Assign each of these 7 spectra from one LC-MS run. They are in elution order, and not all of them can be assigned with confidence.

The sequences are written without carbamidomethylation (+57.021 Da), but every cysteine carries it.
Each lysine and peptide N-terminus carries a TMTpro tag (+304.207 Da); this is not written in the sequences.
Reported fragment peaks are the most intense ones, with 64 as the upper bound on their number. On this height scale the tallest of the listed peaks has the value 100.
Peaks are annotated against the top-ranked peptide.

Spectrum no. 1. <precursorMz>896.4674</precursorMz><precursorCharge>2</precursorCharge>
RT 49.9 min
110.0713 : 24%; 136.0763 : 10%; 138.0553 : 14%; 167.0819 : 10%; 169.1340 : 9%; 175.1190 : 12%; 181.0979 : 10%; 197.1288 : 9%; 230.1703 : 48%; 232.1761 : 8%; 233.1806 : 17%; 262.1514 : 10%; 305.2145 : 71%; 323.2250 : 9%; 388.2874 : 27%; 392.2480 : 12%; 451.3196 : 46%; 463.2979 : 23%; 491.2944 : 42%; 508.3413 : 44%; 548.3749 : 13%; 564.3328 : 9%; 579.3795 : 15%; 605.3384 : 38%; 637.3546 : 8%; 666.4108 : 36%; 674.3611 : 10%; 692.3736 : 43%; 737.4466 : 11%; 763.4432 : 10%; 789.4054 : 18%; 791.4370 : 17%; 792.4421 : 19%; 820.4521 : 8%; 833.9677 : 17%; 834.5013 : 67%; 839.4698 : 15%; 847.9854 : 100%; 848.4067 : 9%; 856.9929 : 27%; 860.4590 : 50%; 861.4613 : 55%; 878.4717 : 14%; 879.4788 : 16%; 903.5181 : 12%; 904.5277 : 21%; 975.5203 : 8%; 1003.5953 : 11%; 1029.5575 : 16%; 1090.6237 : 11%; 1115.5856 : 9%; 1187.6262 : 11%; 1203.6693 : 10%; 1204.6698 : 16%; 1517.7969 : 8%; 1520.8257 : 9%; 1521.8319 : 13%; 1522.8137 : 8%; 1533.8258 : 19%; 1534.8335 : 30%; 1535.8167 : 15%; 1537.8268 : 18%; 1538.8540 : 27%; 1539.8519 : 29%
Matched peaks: whole tag 305.2145; y(6) 834.5013; b(5)-H3PO4 13C 861.4613; b(5)-H3PO4 860.4590; y(1) 451.3196; y(2) 508.3413; b(3) 692.3736; b(1) 491.2944; b(2) 605.3384; y(4) 666.4108; a(1) 463.2979; b(4) 791.4370; y(3) 579.3795; y(7)-H3PO4 903.5181; y(5) 737.4466; y(10)-H3PO4 1203.6693; b(3)-H2O 674.3611; a(4) 763.4432; b(8)-H3PO4 1115.5856
What it could be:
#1 WNSVS[Phospho]PASAGK	very strong
Formula: C64[13C]14H125N16[15N]4O25P
Cleavages seen: 10 of 10
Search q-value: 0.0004
Residues the ladder does not order: none

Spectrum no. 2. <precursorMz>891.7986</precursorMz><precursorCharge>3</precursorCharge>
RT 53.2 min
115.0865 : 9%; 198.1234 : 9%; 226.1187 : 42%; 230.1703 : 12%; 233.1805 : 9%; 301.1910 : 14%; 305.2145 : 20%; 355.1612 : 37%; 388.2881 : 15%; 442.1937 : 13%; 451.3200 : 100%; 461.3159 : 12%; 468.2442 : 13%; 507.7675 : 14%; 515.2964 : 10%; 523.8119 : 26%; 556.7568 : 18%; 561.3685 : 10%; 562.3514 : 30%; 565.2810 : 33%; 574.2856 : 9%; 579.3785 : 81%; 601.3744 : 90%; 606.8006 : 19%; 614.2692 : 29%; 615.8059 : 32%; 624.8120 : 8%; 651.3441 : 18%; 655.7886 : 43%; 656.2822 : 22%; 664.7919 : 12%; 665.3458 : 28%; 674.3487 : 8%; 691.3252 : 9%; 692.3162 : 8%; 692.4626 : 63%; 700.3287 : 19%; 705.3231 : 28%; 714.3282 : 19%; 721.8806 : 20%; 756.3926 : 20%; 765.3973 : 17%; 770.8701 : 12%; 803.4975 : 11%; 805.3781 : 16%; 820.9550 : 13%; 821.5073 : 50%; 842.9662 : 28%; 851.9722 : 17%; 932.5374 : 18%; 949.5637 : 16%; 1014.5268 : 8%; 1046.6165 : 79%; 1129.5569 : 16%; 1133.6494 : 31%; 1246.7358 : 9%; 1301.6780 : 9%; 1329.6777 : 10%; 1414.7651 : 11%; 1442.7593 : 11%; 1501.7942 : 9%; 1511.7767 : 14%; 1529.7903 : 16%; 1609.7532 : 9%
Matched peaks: y(1) 451.3200; b(3)-H3PO4 601.3744; y(2) 579.3785; y(6) 1046.6165; y(3) 692.4626; y(4) 821.5073; b(9)-H2O 2+ 655.7886; internal PQ 226.1187; internal PQE 355.1612; b(8)-H3PO4 2+ 565.2810; b(9)-H3PO4 2+ 615.8059; y(7) 1133.6494; y(2)-NH3 562.3514; b(8) 2+ 614.2692; b(10)-H2O 2+ 705.3231; b(10)-H3PO4 2+ 665.3458; y(6) 2+ 523.8119; b(9)-NH3 2+ 656.2822; b(11)-H3PO4 2+ 721.8806; whole tag 305.2145; b(10) 2+ 714.3282; b(7) 2+ 556.7568; y(5)-NH3 932.5374; b(12)-H3PO4 2+ 765.3973; b(8)-H3PO4 1129.5569; b(12)-H2O 2+ 805.3781; b(12)-H3PO4 1529.7903; y(5) 949.5637; b(7)-H3PO4 2+ 507.7675; b(3)-H3PO4 2+ 301.1910; internal SPQE 442.1937; internal PQEL 468.2442; b(11) 2+ 770.8701; b(1) 461.3159; b(9) 2+ 664.7919; y(4)-H2O 803.4975; b(11)-H3PO4 1442.7593; y(6)-NH3 2+ 515.2964; y(2)-H2O 561.3685; b(10)-H3PO4 1329.6777; y(8) 1246.7358; b(12)-H2O 1609.7532; internal PQ-CO 198.1234; b(7)-H3PO4 1014.5268
What it could be:
#1 RAS[Phospho]PNSDDTVLSPQELQK	very strong
Formula: C98[13C]14H188N27[15N]4O41P
Cleavages seen: 12 of 17
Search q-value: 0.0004
Residues the ladder does not order: A2-D7

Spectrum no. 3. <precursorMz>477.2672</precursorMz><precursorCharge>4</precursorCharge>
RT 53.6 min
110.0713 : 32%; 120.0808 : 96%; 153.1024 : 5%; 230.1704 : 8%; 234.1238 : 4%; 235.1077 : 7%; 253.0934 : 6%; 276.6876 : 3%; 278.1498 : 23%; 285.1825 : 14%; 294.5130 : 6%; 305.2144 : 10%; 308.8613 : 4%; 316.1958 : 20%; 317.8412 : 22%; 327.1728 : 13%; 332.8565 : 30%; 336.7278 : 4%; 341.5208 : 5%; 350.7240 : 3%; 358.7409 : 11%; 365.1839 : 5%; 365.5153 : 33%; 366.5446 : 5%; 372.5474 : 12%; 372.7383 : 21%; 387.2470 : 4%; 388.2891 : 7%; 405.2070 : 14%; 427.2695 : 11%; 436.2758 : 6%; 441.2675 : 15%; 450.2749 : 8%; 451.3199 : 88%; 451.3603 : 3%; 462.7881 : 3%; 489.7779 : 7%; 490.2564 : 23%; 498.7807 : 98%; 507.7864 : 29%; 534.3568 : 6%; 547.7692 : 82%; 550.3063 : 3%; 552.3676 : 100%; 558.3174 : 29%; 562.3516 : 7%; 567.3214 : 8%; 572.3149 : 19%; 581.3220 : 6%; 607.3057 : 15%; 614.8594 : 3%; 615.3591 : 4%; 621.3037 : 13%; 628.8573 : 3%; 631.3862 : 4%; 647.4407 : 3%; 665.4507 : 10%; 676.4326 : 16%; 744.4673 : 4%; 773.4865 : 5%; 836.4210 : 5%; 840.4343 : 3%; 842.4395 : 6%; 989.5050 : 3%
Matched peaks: y(2) 552.3676; b(6)-H3PO4 2+ 498.7807; Imm-F 120.0808; y(1) 451.3199; b(6) 2+ 547.7692; b(6) 3+ 365.5153; Imm-H 110.0713; b(5) 2+ 490.2564; b(4)-H3PO4 2+ 372.7383; b(3)-H3PO4 2+ 316.1958; b(7)-H3PO4 2+ 572.3149; b(5)-H3PO4 2+ 441.2675; b(7) 2+ 621.3037; b(5) 3+ 327.1728; whole tag 305.2144; y(3) 665.4507; y(2)-H2O 534.3568; internal HD 253.0934; b(4) 842.4395; b(3) 2+ 365.1839; b(4)-H3PO4 744.4673; b(3)-H3PO4 631.3862; b(8)-H3PO4 2+ 628.8573; y(3)-H2O 647.4407; y(2) 2+ 276.6876
What it could be:
#1 RTS[Phospho]IHDFLTK	moderate
#2 RT[Phospho]SIHDFLTK	very weak
Too few site-determining ions to place the modification firmly.

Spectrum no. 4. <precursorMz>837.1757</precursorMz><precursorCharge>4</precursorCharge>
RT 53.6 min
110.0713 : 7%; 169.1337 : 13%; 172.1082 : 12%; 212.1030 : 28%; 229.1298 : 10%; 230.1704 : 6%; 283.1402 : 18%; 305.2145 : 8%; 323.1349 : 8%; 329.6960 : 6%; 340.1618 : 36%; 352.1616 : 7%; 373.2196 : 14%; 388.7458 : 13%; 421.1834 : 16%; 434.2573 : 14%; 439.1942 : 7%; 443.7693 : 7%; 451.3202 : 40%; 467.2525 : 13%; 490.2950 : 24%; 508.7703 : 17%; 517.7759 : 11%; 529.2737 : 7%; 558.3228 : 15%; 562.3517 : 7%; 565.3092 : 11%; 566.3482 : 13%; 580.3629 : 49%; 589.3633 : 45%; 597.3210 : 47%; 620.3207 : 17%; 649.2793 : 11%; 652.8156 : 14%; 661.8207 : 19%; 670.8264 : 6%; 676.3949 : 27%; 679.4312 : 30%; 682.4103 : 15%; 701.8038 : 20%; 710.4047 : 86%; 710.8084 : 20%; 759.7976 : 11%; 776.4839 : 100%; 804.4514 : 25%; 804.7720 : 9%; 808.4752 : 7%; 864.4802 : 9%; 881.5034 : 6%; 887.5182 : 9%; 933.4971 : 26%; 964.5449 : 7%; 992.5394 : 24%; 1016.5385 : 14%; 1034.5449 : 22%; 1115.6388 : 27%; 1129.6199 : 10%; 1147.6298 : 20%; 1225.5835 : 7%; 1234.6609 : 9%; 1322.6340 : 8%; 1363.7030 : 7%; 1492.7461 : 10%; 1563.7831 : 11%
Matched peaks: y(4) 776.4839; y(2) 580.3629; b(3) 589.3633; y(1) 451.3202; internal PNQ 340.1618; y(3) 679.4312; internal PN 212.1030; y(7) 1115.6388; b(4) 676.3949; b(6) 933.4971; b(5) 804.4514; b(2) 490.2950; b(7) 1034.5449; b(8) 1147.6298; y(7) 2+ 558.3228; b(7)-H2O 1016.5385; y(4) 2+ 388.7458; b(12) 1563.7831; b(11) 1492.7461; b(8)-H2O 1129.6199; b(9) 1234.6609; y(5)-NH3 887.5182; whole tag 305.2145; b(10) 1363.7030; y(2)-H2O 562.3517; y(5)-H2O 2+ 443.7693
What it could be:
#1 GQVSQETLSEEASS[Phospho]QATLPNQPVEK	weak
#2 GQVSQETLSEEAS[Phospho]SQATLPNQPVEK	very weak
#3 GQVSQETLSEEASSQAT[Phospho]LPNQPVEK	very weak
Too few site-determining ions to place the modification firmly.

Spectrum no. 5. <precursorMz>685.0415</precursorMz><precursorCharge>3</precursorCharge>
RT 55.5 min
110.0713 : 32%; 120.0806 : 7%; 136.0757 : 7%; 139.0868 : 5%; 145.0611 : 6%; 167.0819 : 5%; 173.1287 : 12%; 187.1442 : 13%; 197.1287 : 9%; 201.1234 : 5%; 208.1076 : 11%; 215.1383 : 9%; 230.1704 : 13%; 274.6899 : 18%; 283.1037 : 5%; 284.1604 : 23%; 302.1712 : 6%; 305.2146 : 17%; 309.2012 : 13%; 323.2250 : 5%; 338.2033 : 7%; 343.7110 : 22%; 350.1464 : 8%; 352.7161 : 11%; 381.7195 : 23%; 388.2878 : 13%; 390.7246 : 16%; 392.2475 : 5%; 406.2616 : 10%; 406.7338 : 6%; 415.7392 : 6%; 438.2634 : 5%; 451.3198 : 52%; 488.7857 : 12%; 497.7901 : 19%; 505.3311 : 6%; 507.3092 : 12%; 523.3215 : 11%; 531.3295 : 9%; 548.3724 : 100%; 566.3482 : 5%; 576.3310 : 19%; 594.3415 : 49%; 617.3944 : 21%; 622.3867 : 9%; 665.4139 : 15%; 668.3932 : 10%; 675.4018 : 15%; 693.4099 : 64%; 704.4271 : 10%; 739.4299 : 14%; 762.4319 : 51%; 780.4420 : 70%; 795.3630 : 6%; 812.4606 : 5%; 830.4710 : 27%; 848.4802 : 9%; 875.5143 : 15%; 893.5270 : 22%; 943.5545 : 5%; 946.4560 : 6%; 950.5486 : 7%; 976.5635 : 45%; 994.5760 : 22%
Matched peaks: y(2) 548.3724; b(5) 780.4420; b(4) 693.4099; y(1) 451.3198; b(5)-H2O 762.4319; b(3) 594.3415; b(7)-H2O 976.5635; internal SLT-H2O 284.1604; b(6) 893.5270; b(7) 994.5760; y(3)-H3PO4 617.3944; b(3)-H2O 576.3310; y(2) 2+ 274.6899; whole tag 305.2146; a(4) 665.4139; b(4)-H2O 675.4018; b(6)-H2O 875.5143; internal LT-CO 187.1442; y(3)-H3PO4 2+ 309.2012; b(2) 507.3092; internal SL-CO 173.1287; y(4)-H3PO4 2+ 352.7161; b(1) 406.2616; y(4)-H3PO4 704.4271; y(6)-H3PO4 848.4802; internal LT-H2O 197.1287; internal LT 215.1383; y(6) 946.4560; internal SLT 302.1712; internal GS 145.0611; internal SL 201.1234; a(3) 566.3482
What it could be:
#1 TTSVSLTIGSSS[Phospho]PK	very strong
Formula: C73[13C]14H152N17[15N]4O32P
Cleavages seen: 10 of 13
Residues the ladder does not order: G9-S12

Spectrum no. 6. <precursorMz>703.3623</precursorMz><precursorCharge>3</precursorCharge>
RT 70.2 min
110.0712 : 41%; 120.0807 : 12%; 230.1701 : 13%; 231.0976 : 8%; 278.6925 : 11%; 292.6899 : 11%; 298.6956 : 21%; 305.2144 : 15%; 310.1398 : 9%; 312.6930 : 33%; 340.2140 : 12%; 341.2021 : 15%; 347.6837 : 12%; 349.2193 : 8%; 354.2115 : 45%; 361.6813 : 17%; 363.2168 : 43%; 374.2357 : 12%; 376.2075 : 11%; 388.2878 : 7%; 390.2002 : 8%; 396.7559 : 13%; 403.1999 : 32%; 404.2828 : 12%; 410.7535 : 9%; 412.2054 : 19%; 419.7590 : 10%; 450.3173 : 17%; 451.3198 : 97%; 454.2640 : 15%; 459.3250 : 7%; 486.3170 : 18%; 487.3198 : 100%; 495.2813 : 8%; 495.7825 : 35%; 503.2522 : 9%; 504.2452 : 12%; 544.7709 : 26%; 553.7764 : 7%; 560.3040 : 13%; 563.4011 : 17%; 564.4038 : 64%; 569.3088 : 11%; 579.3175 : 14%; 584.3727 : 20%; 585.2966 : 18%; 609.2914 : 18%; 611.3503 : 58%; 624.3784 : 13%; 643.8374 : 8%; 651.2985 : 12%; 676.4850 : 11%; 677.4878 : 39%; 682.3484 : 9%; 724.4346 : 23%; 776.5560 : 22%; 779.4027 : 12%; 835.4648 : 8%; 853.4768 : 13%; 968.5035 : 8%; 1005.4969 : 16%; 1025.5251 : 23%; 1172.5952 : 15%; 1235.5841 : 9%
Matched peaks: b(2)-H3PO4 487.3198; y(1) 451.3198; y(2) 611.3503; y(3)-NH3 2+ 354.2115; b(4)-H3PO4 2+ 363.2168; Imm-H 110.0712; b(3)-H3PO4 2+ 312.6930; b(4)-H2O 2+ 403.1999; y(3) 724.4346; y(6) 1025.5251; b(4) 2+ 412.2054; b(2) 585.2966; b(3) 2+ 361.6813; y(7) 1172.5952; whole tag 305.2144; b(8)-H3PO4 2+ 579.3175; b(3)-H3PO4 624.3784; y(4) 853.4768; Imm-F 120.0807; b(5)-H3PO4 2+ 419.7590; b(9)-H3PO4 2+ 643.8374; y(5) 968.5035; y(4)-H2O 835.4648
What it could be:
#1 S[Phospho]LHTLFGDELCK	very strong
Formula: C78[13C]14H149N18[15N]4O29PS
Cleavages seen: 10 of 11
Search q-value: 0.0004
Residues the ladder does not order: S1-L2

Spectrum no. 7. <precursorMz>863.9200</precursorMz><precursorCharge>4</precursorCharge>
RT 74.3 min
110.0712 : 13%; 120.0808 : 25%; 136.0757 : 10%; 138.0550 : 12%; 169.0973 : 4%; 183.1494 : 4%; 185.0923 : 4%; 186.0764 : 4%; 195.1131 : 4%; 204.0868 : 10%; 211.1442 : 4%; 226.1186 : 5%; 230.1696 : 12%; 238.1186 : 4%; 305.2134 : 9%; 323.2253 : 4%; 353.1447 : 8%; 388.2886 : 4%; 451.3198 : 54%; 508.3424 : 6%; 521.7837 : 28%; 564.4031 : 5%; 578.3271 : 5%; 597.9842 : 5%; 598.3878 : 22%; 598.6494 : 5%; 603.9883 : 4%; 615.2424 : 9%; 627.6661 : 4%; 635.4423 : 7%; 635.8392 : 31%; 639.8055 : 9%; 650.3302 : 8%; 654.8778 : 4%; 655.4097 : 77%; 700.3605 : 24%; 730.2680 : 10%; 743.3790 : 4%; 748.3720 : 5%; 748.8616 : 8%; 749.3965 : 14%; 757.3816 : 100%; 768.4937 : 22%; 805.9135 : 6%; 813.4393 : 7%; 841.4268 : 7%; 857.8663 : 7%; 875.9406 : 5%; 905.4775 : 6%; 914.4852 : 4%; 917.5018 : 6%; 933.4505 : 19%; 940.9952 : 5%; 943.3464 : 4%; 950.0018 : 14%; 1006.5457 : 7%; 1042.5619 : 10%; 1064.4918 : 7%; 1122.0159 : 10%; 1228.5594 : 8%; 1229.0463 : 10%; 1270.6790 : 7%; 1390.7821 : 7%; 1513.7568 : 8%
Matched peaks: b(10) 2+ 757.3816; y(3) 655.4097; y(1) 451.3198; b(8) 2+ 635.8392; b(6) 2+ 521.7837; Imm-F 120.0808; b(9) 2+ 700.3605; y(2) 598.3878; y(4) 768.4937; b(14)-H3PO4 2+ 933.4505; Imm-H 110.0712; b(6) 1042.5619; b(17)-H3PO4 2+ 1122.0159; whole tag 305.2134; b(10) 1513.7568; b(10)-NH3 2+ 748.8616; b(16)-H3PO4 2+ 1064.4918; b(8) 1270.6790; b(12) 2+ 841.4268; b(11) 2+ 805.9135; b(7) 2+ 578.3271; b(13)-H3PO4 2+ 875.9406; b(10)-H2O 2+ 748.3720; internal PA 169.0973
What it could be:
#1 RSHELDIDENPAS[Phospho]DFDDSGSLLGFK	very strong
Formula: C134[13C]14H229N34[15N]4O54P
Cleavages seen: 11 of 24
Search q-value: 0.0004
Residues the ladder does not order: R1-D6, S13-L21

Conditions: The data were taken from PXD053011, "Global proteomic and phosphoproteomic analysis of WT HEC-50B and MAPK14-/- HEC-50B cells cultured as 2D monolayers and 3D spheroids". Biological source: Homo sapiens. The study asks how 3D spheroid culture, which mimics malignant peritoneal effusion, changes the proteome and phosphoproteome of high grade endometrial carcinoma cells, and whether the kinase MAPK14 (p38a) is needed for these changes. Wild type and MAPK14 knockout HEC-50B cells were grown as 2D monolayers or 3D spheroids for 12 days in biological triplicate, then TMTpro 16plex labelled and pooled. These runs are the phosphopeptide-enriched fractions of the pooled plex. Conditions of this sample: strain: HEC-50B; material: cells; time: 12 days culture; extract: phosphopeptides (Fe-NTA enrichment); mixed conditions: wild type and MAPK14 knockout, 2D monolayer and 3D spheroid; fraction: 2. Digestion was done with trypsin. How were the spectra acquired? On Orbitrap Exploris 480, using HCD.